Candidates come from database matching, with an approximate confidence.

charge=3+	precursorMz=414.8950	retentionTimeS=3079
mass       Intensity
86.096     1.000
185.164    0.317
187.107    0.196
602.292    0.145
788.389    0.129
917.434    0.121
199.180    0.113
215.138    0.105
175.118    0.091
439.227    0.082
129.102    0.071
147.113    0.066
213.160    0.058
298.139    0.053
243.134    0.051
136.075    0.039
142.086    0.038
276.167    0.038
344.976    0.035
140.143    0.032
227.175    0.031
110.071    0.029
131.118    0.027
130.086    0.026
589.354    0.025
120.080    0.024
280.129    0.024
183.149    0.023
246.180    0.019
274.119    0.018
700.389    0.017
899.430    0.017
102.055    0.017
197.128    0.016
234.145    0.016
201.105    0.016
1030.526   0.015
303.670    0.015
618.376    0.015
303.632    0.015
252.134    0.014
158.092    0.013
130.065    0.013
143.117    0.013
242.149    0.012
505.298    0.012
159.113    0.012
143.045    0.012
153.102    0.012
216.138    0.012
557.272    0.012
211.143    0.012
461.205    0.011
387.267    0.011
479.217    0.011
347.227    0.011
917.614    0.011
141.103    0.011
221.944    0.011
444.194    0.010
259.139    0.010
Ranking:
1) VIIEK[Carboxymethyl]YYTR [fair, 70%]
2) VLIEK[Carboxymethyl]YYTR [speculative, 5%]
Peak labels (best match):
175.118 y1
276.167 y2
439.227 y3
602.292 y4
788.389 y5
917.434 y6
1030.526 y7
213.160 b2
158.092 y1-NH3
259.139 y2-NH3
899.430 y6-H2O
185.164 a2
199.180 internal II-CO
215.138 internal IE-CO
227.175 internal II
243.134 internal IE
86.096 imm L/I
102.055 imm E
136.075 imm Y

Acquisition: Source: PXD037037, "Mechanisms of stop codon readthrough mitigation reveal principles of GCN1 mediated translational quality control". Species in the dataset: Caenorhabditis elegans and Homo sapiens. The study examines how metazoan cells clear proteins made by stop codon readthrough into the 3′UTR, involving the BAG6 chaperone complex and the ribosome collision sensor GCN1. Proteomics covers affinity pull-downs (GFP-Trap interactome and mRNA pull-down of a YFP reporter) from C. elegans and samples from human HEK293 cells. The proteins were cleaved with trypsin. Instrument = Q Exactive HF; fragmentation = HCD.